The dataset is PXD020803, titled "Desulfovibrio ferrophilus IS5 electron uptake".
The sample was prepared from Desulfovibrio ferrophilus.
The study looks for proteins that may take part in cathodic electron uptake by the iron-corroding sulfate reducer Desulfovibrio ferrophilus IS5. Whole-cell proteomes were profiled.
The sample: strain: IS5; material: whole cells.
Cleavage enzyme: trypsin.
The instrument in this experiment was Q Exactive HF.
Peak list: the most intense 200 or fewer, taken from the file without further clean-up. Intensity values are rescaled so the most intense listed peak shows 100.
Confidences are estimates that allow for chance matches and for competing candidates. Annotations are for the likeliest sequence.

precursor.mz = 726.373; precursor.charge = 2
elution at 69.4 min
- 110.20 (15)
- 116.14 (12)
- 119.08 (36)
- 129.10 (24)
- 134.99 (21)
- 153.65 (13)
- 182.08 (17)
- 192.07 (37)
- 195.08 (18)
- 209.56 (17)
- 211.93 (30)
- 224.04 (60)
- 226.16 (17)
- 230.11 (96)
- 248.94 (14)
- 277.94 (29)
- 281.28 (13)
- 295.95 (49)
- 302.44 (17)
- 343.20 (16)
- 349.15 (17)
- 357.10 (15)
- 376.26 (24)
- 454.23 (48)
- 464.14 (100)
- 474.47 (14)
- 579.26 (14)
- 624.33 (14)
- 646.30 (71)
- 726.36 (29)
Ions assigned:
y1: 182.08
b2: 230.11
b3: 343.20
y4: 454.23
y6: 624.33
Shortlist:
* TQLEQDLAVKSGY, moderate, 80%
* anything else, very weak, 20%
Neutral mass: 1450.731 Da